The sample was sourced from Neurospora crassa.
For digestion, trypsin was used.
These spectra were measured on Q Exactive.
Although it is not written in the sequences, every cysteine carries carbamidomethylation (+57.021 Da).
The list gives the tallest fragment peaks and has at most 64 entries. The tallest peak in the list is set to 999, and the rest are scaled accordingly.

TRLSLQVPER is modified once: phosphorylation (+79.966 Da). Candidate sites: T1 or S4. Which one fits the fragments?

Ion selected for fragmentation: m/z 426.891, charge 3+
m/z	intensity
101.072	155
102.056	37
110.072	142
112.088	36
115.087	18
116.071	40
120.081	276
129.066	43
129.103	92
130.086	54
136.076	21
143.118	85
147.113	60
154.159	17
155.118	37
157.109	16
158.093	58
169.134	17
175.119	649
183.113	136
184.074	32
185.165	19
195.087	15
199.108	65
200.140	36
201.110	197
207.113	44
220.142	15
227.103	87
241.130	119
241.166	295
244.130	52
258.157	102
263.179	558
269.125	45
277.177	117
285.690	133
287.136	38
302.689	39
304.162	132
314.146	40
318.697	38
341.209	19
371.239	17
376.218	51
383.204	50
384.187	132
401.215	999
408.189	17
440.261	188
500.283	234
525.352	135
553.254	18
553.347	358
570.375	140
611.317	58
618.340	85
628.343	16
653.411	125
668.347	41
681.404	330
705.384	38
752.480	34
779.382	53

Take b(2) at 258.157 and b(3) at 371.239: this evidence fits S4 and not T1. Modification site S4, peptide TRLS(+79.97)LQVPER.

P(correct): 99%
Peak assignments: 101.07 immonium Q, 102.06 immonium E, 112.09 immonium R-NH3, 157.11 y(1)-H2O, 158.09 y(1)-NH3, 175.12 y(1), 199.11 internal PE-CO, 201.11 y(3)^2, 227.10 internal PE, 241.13 b(2)-NH3, 258.16 b(2), 277.18 b(5)-H3PO4^2, 287.14 y(2)-NH3, 304.16 y(2), 341.21 b(6)-H3PO4^2, 371.24 b(3), 383.20 y(3)-H2O, 384.19 y(3)-NH3, 401.22 y(3), 440.26 b(4)-H3PO4, 500.28 y(4), 553.35 b(5)-H3PO4, 611.32 y(5)-NH3, 628.34 y(5), 681.40 b(6)-H3PO4, 779.38 b(6)